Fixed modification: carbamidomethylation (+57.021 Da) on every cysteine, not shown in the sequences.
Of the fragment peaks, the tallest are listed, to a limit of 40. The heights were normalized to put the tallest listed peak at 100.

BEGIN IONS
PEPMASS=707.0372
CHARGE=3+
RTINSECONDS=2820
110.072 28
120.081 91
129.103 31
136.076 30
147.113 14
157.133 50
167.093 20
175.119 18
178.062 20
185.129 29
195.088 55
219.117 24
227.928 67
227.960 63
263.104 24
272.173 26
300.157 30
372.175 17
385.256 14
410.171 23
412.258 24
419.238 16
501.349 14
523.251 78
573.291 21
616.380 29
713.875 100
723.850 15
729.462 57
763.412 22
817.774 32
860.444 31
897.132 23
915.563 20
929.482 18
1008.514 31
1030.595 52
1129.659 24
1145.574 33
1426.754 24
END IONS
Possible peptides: {"ALDFFVPALHYEVDAQRK": 0.90}
Modified residues: none; Molecular formula: C99H147N25O27; Error: -0.0 ppm; Intensity explained: 42%; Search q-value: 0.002; Order not shown by the fragments: A1-L2, P7-L9, Y11-R17
Annotation:
ion	m/z
y1 +K	147.11
y8	1008.51
y9 +H	1145.57
y9²⁺	573.29
y12 +PAL	1426.75
y12²⁺	713.88
y13²⁺ +V	763.41
b2 +AL	185.13
b3 +D	300.16
y1-H2O	129.10
a2	157.13
internal-DFF	410.17
imm H	110.07
imm F	120.08
imm Y	136.08

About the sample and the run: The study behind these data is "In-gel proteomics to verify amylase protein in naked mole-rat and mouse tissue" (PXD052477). The study's record names Mus musculus and Heterocephalus glaber. Cleavage enzyme: trypsin. Instrument used: Orbitrap Exploris 480. Fragmentation used: HCD.